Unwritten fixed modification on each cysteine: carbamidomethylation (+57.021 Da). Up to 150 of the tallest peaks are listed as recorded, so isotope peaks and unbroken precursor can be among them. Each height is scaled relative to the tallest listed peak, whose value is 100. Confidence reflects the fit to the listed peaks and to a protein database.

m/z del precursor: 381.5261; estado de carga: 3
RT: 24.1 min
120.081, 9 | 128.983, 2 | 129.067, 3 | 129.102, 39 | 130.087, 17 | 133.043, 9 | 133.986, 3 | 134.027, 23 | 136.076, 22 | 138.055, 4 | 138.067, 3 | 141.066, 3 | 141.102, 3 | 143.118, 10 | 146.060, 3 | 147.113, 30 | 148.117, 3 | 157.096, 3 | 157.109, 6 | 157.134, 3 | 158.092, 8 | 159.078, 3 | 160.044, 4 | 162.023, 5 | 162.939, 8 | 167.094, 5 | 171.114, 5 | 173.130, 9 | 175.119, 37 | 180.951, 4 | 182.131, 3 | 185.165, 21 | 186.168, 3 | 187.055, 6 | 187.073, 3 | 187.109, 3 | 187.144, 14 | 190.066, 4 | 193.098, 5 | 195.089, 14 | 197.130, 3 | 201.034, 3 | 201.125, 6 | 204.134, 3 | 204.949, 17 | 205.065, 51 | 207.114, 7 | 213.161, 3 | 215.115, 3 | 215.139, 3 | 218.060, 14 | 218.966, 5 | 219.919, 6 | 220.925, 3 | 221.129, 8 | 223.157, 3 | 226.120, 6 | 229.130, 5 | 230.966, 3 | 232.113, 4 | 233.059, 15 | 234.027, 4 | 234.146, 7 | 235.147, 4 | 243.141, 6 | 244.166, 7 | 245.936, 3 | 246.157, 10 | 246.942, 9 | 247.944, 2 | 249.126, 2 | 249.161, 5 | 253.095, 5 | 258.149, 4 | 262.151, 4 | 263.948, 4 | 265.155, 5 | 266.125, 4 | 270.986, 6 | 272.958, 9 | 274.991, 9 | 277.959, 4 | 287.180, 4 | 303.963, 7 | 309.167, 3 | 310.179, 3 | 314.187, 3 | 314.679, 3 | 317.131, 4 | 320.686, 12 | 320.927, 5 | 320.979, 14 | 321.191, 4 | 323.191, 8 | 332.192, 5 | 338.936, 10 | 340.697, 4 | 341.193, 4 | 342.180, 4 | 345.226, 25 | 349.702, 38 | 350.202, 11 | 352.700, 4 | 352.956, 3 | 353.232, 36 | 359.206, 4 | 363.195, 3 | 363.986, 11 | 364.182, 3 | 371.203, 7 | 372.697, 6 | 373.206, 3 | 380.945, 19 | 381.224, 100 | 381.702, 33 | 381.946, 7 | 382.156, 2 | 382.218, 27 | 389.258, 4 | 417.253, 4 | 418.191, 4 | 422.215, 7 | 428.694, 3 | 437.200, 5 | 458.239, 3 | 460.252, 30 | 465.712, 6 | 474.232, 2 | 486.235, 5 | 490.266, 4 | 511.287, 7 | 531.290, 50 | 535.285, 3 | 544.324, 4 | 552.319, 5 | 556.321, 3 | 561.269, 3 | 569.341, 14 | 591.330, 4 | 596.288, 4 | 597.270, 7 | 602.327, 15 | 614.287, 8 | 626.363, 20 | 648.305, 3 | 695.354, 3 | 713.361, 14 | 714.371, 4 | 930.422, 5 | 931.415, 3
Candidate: IVGCVQDHSK (prob. 90%)
PTMs: only the fixed ones
Monoisotopic mass: 1141.5550 Da
Share of listed intensity explained: 15%
Backbone bonds with an ion: 8 of 9
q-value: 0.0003
Precursor neutral mass: 1141.556 Da
Order not shown by the fragments: I1-V2
What each peak is: y1-H2O = 129.102; y1-NH3 = 130.087; imm C(cam) = 133.043; y1 = 147.113; y1 iso1 = 148.117; a2 = 185.165; a2 iso1 = 186.168; b2 = 213.161; y2 = 234.146; y3 = 371.203; y7-NH3^2 = 428.694; y7^2 = 437.200; y8^2 = 465.712; y4 = 486.235; y5-H2O = 596.288; y5-NH3 = 597.270; y5 = 614.287; y6-H2O = 695.354; y6 = 713.361; y6 iso1 = 714.371; y8 = 930.422

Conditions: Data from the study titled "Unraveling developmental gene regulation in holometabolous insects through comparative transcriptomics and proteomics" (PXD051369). Organism: Bombyx mori. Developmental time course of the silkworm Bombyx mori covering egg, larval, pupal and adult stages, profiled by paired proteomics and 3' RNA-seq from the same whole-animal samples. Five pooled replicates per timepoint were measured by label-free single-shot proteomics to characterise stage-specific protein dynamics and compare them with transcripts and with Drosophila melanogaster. The sample: material: whole animal; time: pupa, day 3 post-pupation; stage: pupa. The proteins had been digested by trypsin. Instrument: Orbitrap Exploris 480; fragmentation: HCD.